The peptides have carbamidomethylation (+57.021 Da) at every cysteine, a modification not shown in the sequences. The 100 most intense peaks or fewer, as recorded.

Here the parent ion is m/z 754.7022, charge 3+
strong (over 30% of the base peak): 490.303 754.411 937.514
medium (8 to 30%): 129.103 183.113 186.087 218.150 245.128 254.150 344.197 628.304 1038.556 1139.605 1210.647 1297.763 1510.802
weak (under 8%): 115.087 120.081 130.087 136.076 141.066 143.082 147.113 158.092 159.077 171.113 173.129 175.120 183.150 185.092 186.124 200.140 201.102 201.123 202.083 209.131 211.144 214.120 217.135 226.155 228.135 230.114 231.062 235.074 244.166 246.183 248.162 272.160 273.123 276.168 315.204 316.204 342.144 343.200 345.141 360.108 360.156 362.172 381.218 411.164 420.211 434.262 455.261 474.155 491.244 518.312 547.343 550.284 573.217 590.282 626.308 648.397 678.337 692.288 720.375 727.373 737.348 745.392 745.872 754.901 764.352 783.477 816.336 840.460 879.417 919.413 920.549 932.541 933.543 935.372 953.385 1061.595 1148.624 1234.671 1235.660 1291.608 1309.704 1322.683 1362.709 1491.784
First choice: LSAADSM[Oxidation]SSSVATTPLVHASDAK [99%]
Modified residues: oxidation on M7 | Elemental formula: C93H156N26O37S | Organism: Brachypodium distachyon | Measured neutral mass: 2261.085 Da | Order taken from the database: L1-S2, D5-M7, S20-D21
What each peak is:
AA-28 internal 115.087
y(1)-18 129.103
y(1)-17 130.087
SA-18 internal 141.066
AA internal 143.082
y(1) 147.113
SA internal 159.077
VA internal 171.113
a(2) 173.129
b(2)-18 183.113
PL-28 internal 183.150
y(2)-18 200.140
b(2) 201.123
PL internal 211.144
y(2) 218.150
SAA internal 230.114
SM[Oxidation] internal 235.074
a(3) 244.166
b(3)-18 254.150
b(3) 272.160
a(4) 315.204
b(4) 343.200
SAAD internal 345.141
HASD internal 411.164
y(4) 420.211
y(5) 491.244
y(6) 628.304
b(7) 692.288
y(7) 727.373
y(8) 840.460
b(10)-18 935.372
y(9) 937.514
b(10) 953.385
y(10) 1038.556
y(11) 1139.605
y(12) 1210.647
y(13) 1309.704

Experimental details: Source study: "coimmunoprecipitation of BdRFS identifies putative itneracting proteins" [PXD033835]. Origin (species): Brachypodium distachyon. Sample details: material: leaf; health: healthy; extract: co-immunoprecipitation eluate, in-gel trypsin digest. Protein digestion was performed with trypsin. Run on Q Exactive HF. Charge deconvolution was applied to those fragments whose charge was readable.